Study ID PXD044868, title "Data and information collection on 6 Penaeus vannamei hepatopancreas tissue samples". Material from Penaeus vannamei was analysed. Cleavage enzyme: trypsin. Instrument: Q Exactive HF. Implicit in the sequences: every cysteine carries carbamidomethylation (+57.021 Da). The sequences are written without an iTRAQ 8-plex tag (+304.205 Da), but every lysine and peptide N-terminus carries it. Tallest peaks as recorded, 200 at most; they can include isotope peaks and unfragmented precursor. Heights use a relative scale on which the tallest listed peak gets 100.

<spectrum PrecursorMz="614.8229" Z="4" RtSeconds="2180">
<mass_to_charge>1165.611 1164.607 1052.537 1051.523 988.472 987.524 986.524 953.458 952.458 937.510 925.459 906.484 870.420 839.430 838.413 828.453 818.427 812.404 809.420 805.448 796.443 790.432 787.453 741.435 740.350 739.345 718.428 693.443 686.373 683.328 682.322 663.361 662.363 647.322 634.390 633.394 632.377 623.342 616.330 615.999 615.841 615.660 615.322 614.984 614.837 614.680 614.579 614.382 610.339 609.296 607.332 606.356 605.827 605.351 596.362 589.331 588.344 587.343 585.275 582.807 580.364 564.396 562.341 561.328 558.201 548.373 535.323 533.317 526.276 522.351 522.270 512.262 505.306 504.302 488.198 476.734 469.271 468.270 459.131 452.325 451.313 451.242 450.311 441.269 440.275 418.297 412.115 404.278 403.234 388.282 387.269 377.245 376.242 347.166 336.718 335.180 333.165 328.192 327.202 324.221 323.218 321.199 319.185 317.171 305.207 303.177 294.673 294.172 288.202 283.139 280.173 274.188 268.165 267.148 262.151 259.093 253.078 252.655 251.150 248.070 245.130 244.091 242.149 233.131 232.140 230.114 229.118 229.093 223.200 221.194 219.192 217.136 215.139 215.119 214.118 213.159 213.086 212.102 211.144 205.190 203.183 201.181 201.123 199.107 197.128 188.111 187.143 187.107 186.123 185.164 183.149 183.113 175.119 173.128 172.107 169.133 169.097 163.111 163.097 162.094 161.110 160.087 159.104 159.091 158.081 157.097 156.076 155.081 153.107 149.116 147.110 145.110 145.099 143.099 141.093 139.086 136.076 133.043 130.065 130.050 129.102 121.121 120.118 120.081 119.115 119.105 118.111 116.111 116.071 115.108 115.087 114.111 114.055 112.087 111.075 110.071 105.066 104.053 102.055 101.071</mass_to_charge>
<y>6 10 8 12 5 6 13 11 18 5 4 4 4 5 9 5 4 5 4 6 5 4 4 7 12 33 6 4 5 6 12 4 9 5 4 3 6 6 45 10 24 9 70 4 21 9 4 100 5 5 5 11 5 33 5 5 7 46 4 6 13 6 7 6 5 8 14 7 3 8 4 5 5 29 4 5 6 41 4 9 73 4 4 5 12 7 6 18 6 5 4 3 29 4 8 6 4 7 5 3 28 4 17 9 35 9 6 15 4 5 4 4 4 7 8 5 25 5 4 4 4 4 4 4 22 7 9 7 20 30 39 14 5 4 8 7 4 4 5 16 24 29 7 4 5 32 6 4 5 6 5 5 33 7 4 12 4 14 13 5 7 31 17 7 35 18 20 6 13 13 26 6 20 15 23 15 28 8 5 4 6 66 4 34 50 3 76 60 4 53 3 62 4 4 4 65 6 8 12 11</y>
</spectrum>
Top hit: AQTISCGGNVLVNVGPTHDGR (99%)
Modified residues: only the fixed ones; Chemical formula: C95[13C]7H170N33[15N]O34S; Calculated mass: 2455.2545 Da; Precursor error: +3.3 ppm; Explained intensity: 33%; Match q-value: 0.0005; From protein: Putative alpha-L-fucosidase (C7M84_010471, A0A3R7PGP7); Protein's organism: Penaeus vannamei; Precursor neutral mass: 2455.262 Da
Explained peaks: imm. Q (101.071); imm. H (110.071); imm. H M+1 (111.075); imm. R-NH3 (112.087); reporter (114.111); reporter (115.108); reporter (116.111); reporter (118.111); reporter (119.105); reporter (119.115); reporter (120.118); reporter (121.121); imm. C(cam) (133.043); y1 (175.119); internal GGN (229.093); y2 (232.140); internal NVL (327.202); y3 (347.166); b1 (376.242); b1 M+1 (377.245); y9^2 (476.734); b2 (504.302); b2 M+1 (505.306); y11^2 (582.807); y5 (585.275); b3-H2O (587.343); b3-H2O M+1 (588.344); b3 (605.351); b3 M+1 (606.356); y12-H2O^2 (623.342); y6 (682.322); y6 M+1 (683.328); b4 (718.428); y7 (739.345); y7 M+1 (740.350); b5-H2O (787.453); y8 (838.413); y9 (952.458); y9 M+1 (953.458); y10 (1051.523); y11 (1164.607); y11 M+1 (1165.611)